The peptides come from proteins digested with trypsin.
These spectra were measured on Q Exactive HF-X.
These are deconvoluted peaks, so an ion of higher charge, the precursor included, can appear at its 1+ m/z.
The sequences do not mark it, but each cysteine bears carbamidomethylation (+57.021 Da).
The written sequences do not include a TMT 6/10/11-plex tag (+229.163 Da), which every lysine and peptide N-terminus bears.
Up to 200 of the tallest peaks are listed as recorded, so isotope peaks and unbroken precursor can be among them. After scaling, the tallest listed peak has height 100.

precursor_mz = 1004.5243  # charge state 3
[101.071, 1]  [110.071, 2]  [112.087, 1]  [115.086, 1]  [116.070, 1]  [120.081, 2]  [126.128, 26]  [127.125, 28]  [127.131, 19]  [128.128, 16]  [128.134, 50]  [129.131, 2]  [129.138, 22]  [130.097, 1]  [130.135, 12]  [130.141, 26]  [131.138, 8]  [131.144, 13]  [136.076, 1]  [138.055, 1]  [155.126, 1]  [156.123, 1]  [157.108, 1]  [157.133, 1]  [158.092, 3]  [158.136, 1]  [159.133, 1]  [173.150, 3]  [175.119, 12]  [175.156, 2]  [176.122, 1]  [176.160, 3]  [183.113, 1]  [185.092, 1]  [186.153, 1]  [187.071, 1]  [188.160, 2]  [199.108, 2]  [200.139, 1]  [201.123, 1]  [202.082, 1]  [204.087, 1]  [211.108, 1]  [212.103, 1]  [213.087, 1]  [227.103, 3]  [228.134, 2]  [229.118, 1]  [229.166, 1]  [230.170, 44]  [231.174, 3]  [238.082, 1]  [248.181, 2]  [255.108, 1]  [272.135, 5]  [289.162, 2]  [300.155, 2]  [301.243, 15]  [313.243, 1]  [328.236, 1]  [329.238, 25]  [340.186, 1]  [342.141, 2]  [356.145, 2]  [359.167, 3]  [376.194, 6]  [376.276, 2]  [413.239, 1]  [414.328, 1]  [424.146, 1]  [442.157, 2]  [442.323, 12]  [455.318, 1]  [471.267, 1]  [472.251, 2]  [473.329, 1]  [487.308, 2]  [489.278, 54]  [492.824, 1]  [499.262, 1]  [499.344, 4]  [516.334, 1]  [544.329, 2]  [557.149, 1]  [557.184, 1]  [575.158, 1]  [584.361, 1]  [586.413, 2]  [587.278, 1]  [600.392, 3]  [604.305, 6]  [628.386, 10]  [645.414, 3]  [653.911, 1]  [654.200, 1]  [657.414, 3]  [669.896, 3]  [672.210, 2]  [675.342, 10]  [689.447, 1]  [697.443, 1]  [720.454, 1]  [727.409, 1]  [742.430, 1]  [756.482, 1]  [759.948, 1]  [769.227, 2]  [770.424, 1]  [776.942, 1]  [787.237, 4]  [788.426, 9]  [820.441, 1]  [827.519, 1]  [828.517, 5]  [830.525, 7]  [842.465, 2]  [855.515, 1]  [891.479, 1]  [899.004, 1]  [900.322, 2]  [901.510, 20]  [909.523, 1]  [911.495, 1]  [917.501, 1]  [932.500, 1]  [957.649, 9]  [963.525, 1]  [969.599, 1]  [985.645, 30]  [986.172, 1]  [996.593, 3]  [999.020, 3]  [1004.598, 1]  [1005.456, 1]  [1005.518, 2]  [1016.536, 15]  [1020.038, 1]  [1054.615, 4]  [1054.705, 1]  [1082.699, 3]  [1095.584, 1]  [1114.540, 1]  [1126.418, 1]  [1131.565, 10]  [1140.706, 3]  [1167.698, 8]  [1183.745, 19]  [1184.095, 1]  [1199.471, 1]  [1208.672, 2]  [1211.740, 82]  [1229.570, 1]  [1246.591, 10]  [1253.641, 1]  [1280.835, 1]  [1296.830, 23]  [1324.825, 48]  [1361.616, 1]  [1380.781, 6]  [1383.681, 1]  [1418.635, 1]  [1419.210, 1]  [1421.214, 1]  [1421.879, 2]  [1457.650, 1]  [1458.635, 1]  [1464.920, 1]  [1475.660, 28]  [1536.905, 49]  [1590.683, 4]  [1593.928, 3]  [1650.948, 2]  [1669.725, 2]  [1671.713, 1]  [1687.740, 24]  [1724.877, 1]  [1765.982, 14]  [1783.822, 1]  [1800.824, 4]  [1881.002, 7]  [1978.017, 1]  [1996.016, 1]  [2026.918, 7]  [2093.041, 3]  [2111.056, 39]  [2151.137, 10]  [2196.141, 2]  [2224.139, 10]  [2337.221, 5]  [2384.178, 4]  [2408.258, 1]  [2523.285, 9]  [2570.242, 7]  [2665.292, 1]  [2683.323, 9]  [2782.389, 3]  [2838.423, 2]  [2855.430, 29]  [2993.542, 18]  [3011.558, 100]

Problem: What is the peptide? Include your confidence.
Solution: VLGEKPELPDGGDDDDIIADISNR
How sure: confident
Could also be: none

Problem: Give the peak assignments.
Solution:
m/z 112.087: imm. R-17
m/z 126.128: reporter ion
m/z 127.125: reporter ion
m/z 127.131: reporter ion
m/z 128.128: reporter ion
m/z 128.134: reporter ion
m/z 129.131: reporter ion
m/z 129.138: reporter ion
m/z 130.135: reporter ion
m/z 130.141: reporter ion
m/z 131.138: reporter ion
m/z 131.144: reporter ion
m/z 157.108: y1-18
m/z 158.092: y1-17
m/z 175.119: y1
m/z 176.122: y1 iso1
m/z 183.113: IS-18 internal
m/z 185.092: PD-28 internal
m/z 187.071: GE internal
m/z 199.108: PE-28 internal
m/z 201.123: IS internal
m/z 202.082: SN internal
m/z 213.087: PD internal
m/z 227.103: PE internal
m/z 229.118: DI internal
m/z 230.170: tag ion
m/z 231.174: tag ion iso1
m/z 272.135: y2-17
m/z 289.162: y2
m/z 300.155: LGE internal
m/z 301.243: a1
m/z 329.238: b1
m/z 340.186: PEL internal
m/z 359.167: y3-17
m/z 376.194: y3
m/z 413.239: DIIA internal
m/z 414.328: a2
m/z 442.157: PDGGD internal
m/z 442.323: b2
m/z 455.318: KP internal
m/z 471.267: y4-18
m/z 472.251: y4-17
m/z 487.308: EK internal
m/z 489.278: y4
m/z 499.344: b3
m/z 544.329: GEK internal
m/z 557.184: PDGGDD internal
m/z 584.361: EKP internal
m/z 587.278: y5-17
m/z 600.392: a4
m/z 604.305: y5
m/z 628.386: b4
m/z 653.911: b8-18^2
m/z 657.414: LGEK internal
m/z 675.342: y6
m/z 697.443: KPEL internal
m/z 759.948: b10-18^2
m/z 788.426: y7
m/z 901.510: y8
m/z 957.649: a5
m/z 985.645: b5
m/z 1016.536: y9
m/z 1054.705: a6
m/z 1082.699: b6
m/z 1114.540: y10-17
m/z 1131.565: y10
m/z 1183.745: a7
m/z 1211.740: b7
m/z 1229.570: y11-17
m/z 1246.591: y11
m/z 1253.641: b20-17^2
m/z 1296.830: a8
m/z 1324.825: b8
m/z 1361.616: y12
m/z 1418.635: y13
m/z 1421.879: b9
m/z 1457.650: y14-18
m/z 1458.635: y14-17
m/z 1475.660: y14
m/z 1536.905: b10
m/z 1590.683: y15
m/z 1593.928: b11
m/z 1650.948: b12
m/z 1669.725: y16-18
m/z 1687.740: y16
m/z 1765.982: b13
m/z 1800.824: y17
m/z 1881.002: b14
m/z 1978.017: b15-18
m/z 1996.016: b15
m/z 2026.918: y19
m/z 2093.041: b16-18
m/z 2111.056: b16
m/z 2196.141: a17
m/z 2224.139: b17
m/z 2337.221: b18
m/z 2384.178: y20
m/z 2408.258: b19
m/z 2523.285: b20
m/z 2570.242: y22
m/z 2683.323: y23
m/z 3011.558: parent

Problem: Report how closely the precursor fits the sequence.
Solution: theoretical_mz=1004.5240; error=+0.3 ppm.

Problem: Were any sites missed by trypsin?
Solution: Count: 0.